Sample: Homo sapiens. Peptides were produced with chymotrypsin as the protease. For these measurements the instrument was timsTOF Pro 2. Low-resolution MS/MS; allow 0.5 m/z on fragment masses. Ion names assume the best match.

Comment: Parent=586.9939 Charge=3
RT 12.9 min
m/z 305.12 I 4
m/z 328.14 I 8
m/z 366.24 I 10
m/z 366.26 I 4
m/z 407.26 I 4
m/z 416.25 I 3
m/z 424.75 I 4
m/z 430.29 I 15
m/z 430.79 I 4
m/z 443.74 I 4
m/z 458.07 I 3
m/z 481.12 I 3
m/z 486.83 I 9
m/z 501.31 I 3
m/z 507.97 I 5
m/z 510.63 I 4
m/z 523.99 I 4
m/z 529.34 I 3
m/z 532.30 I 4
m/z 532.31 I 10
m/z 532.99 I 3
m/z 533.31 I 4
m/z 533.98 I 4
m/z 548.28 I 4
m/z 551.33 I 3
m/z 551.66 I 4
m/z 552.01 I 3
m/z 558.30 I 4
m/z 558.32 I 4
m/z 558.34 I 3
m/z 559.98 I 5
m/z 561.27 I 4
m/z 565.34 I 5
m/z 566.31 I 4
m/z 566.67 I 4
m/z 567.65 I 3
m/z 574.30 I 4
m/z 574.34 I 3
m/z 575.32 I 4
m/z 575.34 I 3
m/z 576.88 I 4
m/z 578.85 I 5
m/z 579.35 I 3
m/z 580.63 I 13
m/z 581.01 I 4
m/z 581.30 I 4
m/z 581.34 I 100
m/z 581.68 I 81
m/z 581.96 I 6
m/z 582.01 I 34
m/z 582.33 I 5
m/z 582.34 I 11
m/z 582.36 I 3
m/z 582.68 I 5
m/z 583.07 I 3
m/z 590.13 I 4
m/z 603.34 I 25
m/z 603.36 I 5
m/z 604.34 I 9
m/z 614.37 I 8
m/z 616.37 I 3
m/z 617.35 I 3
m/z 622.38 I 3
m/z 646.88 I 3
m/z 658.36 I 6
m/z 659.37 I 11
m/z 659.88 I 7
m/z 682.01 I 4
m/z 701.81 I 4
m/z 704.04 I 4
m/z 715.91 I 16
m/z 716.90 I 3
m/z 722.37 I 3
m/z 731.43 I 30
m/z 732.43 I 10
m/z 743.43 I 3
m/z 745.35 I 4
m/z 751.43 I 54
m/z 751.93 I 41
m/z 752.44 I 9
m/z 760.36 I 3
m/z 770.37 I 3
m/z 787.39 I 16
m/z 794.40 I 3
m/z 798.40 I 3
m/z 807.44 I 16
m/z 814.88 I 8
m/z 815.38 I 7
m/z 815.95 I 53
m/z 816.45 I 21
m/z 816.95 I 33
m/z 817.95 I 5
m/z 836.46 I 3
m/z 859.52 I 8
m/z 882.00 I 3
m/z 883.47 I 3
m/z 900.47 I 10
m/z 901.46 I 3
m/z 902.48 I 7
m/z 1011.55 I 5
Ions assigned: 532.31: y5, 603.34: y6 +A, 731.43: y7 +K, 366.24: y7 2+, 859.52: y8 +K, 430.29: y8 2+, 486.83: y9 2+ +I, 659.37: y12 2+ +SEE, 715.91: y13 2+ +L, 751.43: y14 2+ +A, 815.95: y15 2+ +E, 529.34: b5, 658.36: b6 +E, 787.39: b7 +E, 900.47: b8 +I, 581.34: prec-H2O 3+, 732.43: y7 iso1, 901.46: b8 iso1
Proposed sequence: KEALSEEIKKAQRTGA
How sure: 99%
Runners-up: nothing close
Mods: none
Monoisotopic mass: 1757.9636 Da
Explained intensity: 41%
Backbone bonds with an ion: 11 of 15
From protein: Guanylate kinase (GUK1, Q16774)
Residues: 182-197
Protein's organism: Homo sapiens
Observed mass: 1757.960 Da